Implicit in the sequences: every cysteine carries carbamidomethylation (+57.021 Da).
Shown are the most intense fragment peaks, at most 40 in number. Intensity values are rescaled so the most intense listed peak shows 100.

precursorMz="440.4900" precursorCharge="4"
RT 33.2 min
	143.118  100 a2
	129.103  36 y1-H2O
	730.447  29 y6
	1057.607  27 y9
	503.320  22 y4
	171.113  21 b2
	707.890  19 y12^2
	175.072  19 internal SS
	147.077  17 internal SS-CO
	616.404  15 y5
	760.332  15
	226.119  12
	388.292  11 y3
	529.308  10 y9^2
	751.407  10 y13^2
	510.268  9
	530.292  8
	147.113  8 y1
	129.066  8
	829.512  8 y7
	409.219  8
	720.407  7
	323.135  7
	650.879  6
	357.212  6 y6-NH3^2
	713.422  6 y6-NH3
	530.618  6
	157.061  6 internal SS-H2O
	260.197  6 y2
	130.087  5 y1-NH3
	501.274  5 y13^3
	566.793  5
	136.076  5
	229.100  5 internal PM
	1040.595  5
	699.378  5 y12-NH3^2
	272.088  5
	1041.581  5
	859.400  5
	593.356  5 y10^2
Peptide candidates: {"GLSSDNKPMVNLDKLK": "99%"}
Chemical formula: C75H131N21O25S
Precursor mass error: -2.1 ppm
Bonds covered: 12 of 15
Protein match: SAP domain-containing ribonucleoprotein (SARNP, P82979)
Measured neutral mass: 1757.931 Da
Stretches of unproven order: G1-L2, D5-N6, P8-M9

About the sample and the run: Source organism: Homo sapiens. The peptides result from digestion with trypsin. Frag. method: HCD.